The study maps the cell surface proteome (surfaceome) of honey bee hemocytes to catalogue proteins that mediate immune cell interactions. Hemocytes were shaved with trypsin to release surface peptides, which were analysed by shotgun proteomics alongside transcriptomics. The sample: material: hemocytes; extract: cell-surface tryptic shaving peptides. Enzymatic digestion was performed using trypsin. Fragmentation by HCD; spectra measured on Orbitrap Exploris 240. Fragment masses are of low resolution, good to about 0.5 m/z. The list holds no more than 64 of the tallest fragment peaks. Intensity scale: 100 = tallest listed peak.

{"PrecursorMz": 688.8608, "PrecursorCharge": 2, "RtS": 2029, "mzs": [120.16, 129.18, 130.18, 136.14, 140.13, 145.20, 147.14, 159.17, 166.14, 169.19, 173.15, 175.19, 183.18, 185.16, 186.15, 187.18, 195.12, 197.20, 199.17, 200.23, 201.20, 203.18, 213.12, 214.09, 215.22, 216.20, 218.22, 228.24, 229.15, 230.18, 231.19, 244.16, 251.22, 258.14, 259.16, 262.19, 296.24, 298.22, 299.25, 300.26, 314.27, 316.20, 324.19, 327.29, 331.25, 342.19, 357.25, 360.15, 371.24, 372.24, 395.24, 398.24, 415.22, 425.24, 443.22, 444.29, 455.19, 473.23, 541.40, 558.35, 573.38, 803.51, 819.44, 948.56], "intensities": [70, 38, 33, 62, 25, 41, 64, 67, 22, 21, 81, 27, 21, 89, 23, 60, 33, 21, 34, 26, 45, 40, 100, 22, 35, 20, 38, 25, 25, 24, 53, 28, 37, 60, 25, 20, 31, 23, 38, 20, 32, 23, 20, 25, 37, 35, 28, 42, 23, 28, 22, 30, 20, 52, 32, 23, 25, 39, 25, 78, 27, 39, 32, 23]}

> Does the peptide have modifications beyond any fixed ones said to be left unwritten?
No modification to report.

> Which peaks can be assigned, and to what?
y1-H2O (129.18), y1 (147.14), a2 (203.18), b2-H2O (213.12), y2 (218.22), b2 (231.19), y3 (331.25), b3-H2O (342.19), b3 (360.15), b4-H2O (443.22), y5 (573.38), y7 (803.51)

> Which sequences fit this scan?
1. ETETLTEELLAK, very strong

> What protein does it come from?
Kinesin-like protein (LOC411769, A0A7M7R836), residues 532 to 543.